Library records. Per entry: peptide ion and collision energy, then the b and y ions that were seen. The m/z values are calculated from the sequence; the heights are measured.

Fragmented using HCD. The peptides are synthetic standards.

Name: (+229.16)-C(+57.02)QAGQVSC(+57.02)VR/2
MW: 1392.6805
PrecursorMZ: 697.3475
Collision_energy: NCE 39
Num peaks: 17
175.119 100 y1
274.187 14 y2
390.201 73 b1
518.259 49 b2
521.250 14 y4
589.297 45 b3
620.318 13 y5
646.318 20 b4
748.377 10 y6
774.377 91 b5
805.398 33 y7
873.445 40 b6
876.436 50 y8
960.477 28 b7
1004.494 50 y9
1120.508 22 b8
1219.576 19 b9

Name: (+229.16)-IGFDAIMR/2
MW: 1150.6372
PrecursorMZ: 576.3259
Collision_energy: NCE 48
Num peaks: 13
175.119 70 y1
306.159 11 y2
343.254 15 b1
400.276 14 b2
419.243 5 y3
490.281 52 y4
547.344 12 b3
605.308 3 y5
662.371 100 b4
733.408 24 b5
752.376 1 y6
809.397 8 y7
846.492 3 b6

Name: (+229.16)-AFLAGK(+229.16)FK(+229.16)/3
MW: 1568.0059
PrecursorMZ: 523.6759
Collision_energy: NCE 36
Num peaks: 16
301.207 21 b1
376.276 11 y1
440.805 2 y3^2+
448.276 19 b2
469.315 15 y4^2+
504.834 20 y5^2+
523.344 100 y2
561.360 29 b3
597.376 6 b7^2+
632.397 10 b4
634.910 33 y7^2+
689.418 3 b5
880.602 1 y3
937.624 8 y4
1008.661 8 y5
1121.745 1 y6

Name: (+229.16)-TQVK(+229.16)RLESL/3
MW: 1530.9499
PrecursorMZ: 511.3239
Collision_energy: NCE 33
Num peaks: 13
132.102 37 y1
219.134 59 y2
331.218 17 b1
348.177 4 y3
458.305 100 b4^2+
459.276 46 b2
461.261 4 y4
487.813 7 y6^2+
536.356 9 b5^2+
537.348 13 y7^2+
558.345 4 b3
601.377 30 y8^2+
657.419 4 b7^2+

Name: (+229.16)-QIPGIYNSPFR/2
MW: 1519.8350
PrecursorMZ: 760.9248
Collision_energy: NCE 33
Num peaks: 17
175.119 11 y1
358.229 100 b1
419.240 6 y3
471.313 59 b2
506.272 3 y4
525.772 2 y9^2+
620.315 1 y5
625.387 4 b4
738.471 7 b5
783.378 3 y6
901.534 2 b6
953.484 2 y8
1015.577 2 b7
1050.537 32 y9
1102.609 2 b8
1163.621 6 y10
1346.731 1 b10

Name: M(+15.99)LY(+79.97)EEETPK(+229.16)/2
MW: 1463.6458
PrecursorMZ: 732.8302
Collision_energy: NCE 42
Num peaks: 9
261.127 20 b2
376.276 29 y1
473.328 100 y2
504.156 17 b3
574.376 17 y3
633.199 2 b4
703.419 9 y4
832.461 8 y5
961.504 6 y6

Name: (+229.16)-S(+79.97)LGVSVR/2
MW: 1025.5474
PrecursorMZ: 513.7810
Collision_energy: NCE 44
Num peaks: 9
175.119 100 y1
274.187 6 y2
361.219 7 y3
397.169 6 b1
460.288 3 y4
517.309 15 y5
567.274 8 b3
630.393 10 y6
666.343 5 b4

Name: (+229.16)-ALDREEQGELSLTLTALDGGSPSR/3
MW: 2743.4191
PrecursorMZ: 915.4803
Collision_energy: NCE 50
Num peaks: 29
175.119 49 y1
252.132 1 y5^2+
262.151 4 y2
301.207 45 b1
343.213 4 b4^2+
359.204 21 y3
407.735 3 b5^2+
414.291 25 b2
446.236 6 y4
472.256 9 b6^2+
503.257 4 y5
529.318 62 b3
536.285 4 b7^2+
560.279 100 y6
564.796 10 b8^2+
629.317 45 b9^2+
675.306 11 y7
685.419 2 b4
685.859 11 b10^2+
729.375 14 b11^2+
785.917 2 b12^2+
788.390 9 y8
859.427 8 y9
943.505 10 b6
960.474 6 y10
1128.585 5 b8
1174.606 3 y12
1257.627 13 b9
1370.711 2 b10

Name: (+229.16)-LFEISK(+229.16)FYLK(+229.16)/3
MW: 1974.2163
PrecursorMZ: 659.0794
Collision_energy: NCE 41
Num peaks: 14
343.254 93 b1
376.276 100 y1
489.360 81 y2
490.323 44 b2
588.873 36 b6^2+
619.365 92 b3
622.394 32 y6^2+
652.423 73 y3
732.449 43 b4
743.458 32 y8^2+
743.939 33 b8^2+
799.492 59 y4
800.481 39 b9^2+
816.992 70 y9^2+

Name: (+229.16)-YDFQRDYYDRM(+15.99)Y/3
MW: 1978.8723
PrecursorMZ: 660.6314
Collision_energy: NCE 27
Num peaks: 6
485.218 33 y3
508.260 100 b2
527.761 33 b6^2+
736.817 100 y10^2+
748.338 100 b9^2+
926.371 17 y6

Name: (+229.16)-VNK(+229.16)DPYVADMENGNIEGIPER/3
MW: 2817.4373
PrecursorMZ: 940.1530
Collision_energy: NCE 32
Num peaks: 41
175.119 15 y1
329.239 10 b1
400.773 3 b3^2+
401.214 17 y3
443.282 2 b2
458.287 100 b4^2+
506.813 5 b5^2+
514.298 2 y4
571.320 17 y5
588.345 26 b6^2+
637.879 13 b7^2+
673.398 6 b8^2+
700.362 7 y6
730.911 31 b9^2+
796.431 5 b10^2+
800.539 1 b3
813.446 4 y7
860.953 7 b11^2+
915.566 14 b4
917.974 3 b12^2+
927.489 3 y8
946.485 3 b13^2+
984.511 8 y9
1003.506 6 b14^2+
1060.048 1 b15^2+
1098.554 10 y10
1124.570 2 b16^2+
1153.080 2 b17^2+
1175.682 2 b6
1209.622 2 b18^2+
1227.596 7 y11
1245.610 3 y20^2+
1274.751 2 b7
1322.670 3 b20^2+
1358.637 15 y12
1460.815 2 b9
1473.664 6 y13
1544.701 8 y14
1643.769 3 y15
1720.898 1 b11
1903.885 9 y17

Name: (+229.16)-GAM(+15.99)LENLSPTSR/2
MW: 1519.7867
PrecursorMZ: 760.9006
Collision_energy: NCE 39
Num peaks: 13
175.119 100 y1
262.151 15 y2
287.192 48 b1
358.229 48 b2
460.251 30 y4
505.264 9 b3
547.283 24 y5
618.348 9 b4
660.367 21 y6
774.410 45 y7
861.434 15 b6
903.453 21 y8
1016.537 24 y9

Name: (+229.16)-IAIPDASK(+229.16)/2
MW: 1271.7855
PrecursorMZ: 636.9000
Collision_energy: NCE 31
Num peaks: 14
343.254 23 b1
373.716 2 y5^2+
376.276 5 y1
414.291 42 b2
463.308 4 y2
527.375 75 b3
534.345 34 y3
649.372 3 y4
739.455 22 b5
746.425 100 y5
810.492 2 b6
859.509 11 y6
897.524 1 b7
930.546 22 y7

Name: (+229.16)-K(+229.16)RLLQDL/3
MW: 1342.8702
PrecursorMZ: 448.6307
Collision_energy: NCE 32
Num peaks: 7
132.102 89 y1
247.129 67 y2
372.268 67 b2^2+
428.810 22 b3^2+
485.352 89 b4^2+
549.382 78 b5^2+
606.895 100 b6^2+